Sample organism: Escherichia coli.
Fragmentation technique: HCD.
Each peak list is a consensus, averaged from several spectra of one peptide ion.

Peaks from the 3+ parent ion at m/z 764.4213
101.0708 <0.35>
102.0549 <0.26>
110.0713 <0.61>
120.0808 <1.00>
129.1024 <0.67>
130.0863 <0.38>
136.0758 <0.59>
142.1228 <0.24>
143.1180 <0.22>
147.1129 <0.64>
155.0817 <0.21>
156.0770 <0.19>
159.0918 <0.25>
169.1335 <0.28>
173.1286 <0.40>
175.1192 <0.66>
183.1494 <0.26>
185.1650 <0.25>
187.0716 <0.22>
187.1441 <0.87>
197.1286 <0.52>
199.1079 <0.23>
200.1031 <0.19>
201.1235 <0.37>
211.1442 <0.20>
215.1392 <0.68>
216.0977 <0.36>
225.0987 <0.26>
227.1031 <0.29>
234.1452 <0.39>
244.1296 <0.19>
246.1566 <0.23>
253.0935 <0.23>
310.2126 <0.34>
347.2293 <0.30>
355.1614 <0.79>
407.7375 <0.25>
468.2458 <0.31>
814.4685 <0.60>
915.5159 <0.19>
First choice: LTLVN[+0.9840]HLGIDLGETPEQILSK (high)
Mods: deamidation on N5 | Elemental formula: C102H171N25O34 | Calculated monoisotopic mass: 2290.2420 Da | Organism: Escherichia coli
Marked peaks: 101.0708 -> Imm-Q, 102.0549 -> Imm-E, 110.0713 -> Imm-H, 129.1024 -> y1-H2O, 130.0863 -> y1-NH3, 147.1129 -> y1, 187.1441 -> a2, 197.1286 -> b2-H2O, 215.1392 -> b2, 234.1452 -> y2, 310.2126 -> b3-H2O, 347.2293 -> y3, 355.1614 -> internal-PEQ, 407.7375 -> y7²⁺, 468.2458 -> internal-PEQI, 814.4685 -> y7, 915.5159 -> y8